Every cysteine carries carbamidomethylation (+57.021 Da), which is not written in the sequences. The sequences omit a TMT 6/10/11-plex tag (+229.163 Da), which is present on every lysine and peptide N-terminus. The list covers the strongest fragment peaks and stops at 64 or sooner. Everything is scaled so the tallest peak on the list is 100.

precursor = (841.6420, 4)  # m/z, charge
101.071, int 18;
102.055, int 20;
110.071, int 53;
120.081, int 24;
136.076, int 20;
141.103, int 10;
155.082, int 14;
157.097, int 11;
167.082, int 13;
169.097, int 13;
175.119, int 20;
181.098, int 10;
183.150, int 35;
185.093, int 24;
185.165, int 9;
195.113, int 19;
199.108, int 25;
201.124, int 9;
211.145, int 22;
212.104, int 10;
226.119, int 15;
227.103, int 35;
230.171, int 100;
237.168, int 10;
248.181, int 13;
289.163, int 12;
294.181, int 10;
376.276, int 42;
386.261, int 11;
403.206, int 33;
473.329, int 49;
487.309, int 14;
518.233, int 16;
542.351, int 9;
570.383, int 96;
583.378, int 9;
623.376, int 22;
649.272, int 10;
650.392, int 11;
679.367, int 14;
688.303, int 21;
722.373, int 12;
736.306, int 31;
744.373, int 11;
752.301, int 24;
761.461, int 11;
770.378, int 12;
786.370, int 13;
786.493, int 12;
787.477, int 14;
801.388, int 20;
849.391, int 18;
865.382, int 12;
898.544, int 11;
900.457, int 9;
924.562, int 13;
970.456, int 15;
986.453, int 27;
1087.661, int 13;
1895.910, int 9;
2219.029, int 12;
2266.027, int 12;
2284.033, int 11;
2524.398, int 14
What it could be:
* M(+15.99)FFDAELSQM(+15.99)QTHVSDTSVVLSMDNNR (confidence 0.85)
Error: -0.9 ppm
Share of listed intensity explained: 32%
Backbone bonds with an ion: 9 of 26
Source protein: Keratin, type II cytoskeletal 5 (KRT5, P13647)
Protein positions: 305-331
Neutral mass: 3362.539 Da
Order not shown by the fragments: M1-D4, A5-E6, L7-V20
Matched peaks:
- 230.17: intact tag
- 110.07: Imm-H
- 403.21: y3
- 736.31: y6
- 986.45: b6
- 120.08: Imm-F
- 175.12: y1
- 102.06: Imm-E
- 101.07: Imm-Q
- 849.39: y7
- 518.23: y4
- 786.37: b4
- 289.16: y2
- 722.37: b4-CH4SO
- 649.27: y5

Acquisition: Species: Homo sapiens. Recorded for this sample: strain: iPSC line with NKX2-1 GFP and SFTPC tdTomato reporters; material: iPSC-derived alveolar epithelial type 2 cells; genotype: doxycycline-inducible KRAS G12D in AAVS1; extract: phosphopeptide enrichment; tmt mix: doxycycline vs vehicle. Digested with trypsin. Spectra were acquired on Q Exactive HF-X. These are deconvoluted peaks, so an ion of higher charge, the precursor included, can appear at its 1+ m/z.